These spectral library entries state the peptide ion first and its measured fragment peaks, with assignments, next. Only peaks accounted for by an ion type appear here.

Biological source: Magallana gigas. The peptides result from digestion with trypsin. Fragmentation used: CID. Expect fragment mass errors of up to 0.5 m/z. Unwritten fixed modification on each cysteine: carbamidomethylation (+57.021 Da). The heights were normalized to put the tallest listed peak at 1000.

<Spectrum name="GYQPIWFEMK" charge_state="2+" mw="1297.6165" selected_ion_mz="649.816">
<Mz>950.4 539.8 530.9 951.4 349.2 745.4 537.3 554.3 740.3 538.3 559.4 746.4 1078.5 193.1 932.4 221.1 555.3 1152.6</Mz>
<relInt>1000 215 136 131 96 95 93 91 71 42 36 35 34 29 28 27 25 21</relInt>
<annotation>"y7" "y8 2+" "y8-H2O 2+" "y7 13C" "b3" "b6" "y4-NH3" "y4" "y5" "y4-NH3 13C" "b5" "b6 13C" "y8" "a2" "y7-H2O" "b2" "y4 13C" "b9"</annotation>
</Spectrum>
ID confidence: 99%

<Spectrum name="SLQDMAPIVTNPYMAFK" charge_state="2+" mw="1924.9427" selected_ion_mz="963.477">
<Mz>1280.7 1281.7 646.3 1351.7 1352.7 1070.5 870.4 756.4 628.3 863.6 1071.5 647.4 971.5 1056.6 856.5 575.2 871.5 937.5 757.4 972.5 557.3 1170.7 1482.8 1779.9 426.2 444.3 1598.8 640.9 1183.6 1597.8 1057.6 1780.9 955.5 857.6 1561.8 1632.8 1562.8 1263.7</Mz>
<relInt>1000 675 236 169 138 108 98 97 92 79 63 61 59 56 50 48 45 41 34 34 33 31 29 26 25 24 24 23 21 21 21 20 19 18 17 16 15 13</relInt>
<annotation>"y11" "y11 13C" "b6" "y12" "y12 13C" "y9" "y7" "y6" "b6-H2O" "y15 2+" "y9 13C" "b6 13C" "y8" "b10" "b8" "b5" "y7 13C" "b9-H2O" "y6 13C" "y8 13C" "b5-H2O" "b11" "y13" "b16" "b4-H2O" "b4" "y14 13C" "y11 2+" "y10" "y14" "b10 13C" "b16 13C" "b9" "b8 13C" "b14" "b15" "b14 13C" "y11-NH3"</annotation>
</Spectrum>
ID confidence: 99%

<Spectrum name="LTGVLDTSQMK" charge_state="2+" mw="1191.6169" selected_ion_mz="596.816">
<Mz>587.9 822.4 709.3 978.5 343.4 484.4 371.3 581.2 540.3</Mz>
<relInt>1000 585 366 358 129 124 106 104 100</relInt>
<annotation>"prec-H2O 2+" "y7" "y6" "y9" "a4" "b5" "b4" "b6-H2O" "y10 2+"</annotation>
</Spectrum>
ID confidence: 98%

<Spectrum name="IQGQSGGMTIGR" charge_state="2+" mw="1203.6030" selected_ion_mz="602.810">
<Mz>594.0 963.4 778.4 964.4 546.3 691.3 242.2 779.5 446.3 554.3 692.4 427.3 232.2 634.3 832.3 973.5</Mz>
<relInt>1000 577 242 219 214 141 119 82 73 67 67 66 61 60 57 55</relInt>
<annotation>"prec-H2O 2+" "y10" "y8" "y10 13C" "y11 2+" "y7" "b2" "y8 13C" "y4" "b6-NH3" "y7 13C" "b4" "y2" "y6" "a9" "b10"</annotation>
</Spectrum>
ID confidence: 99%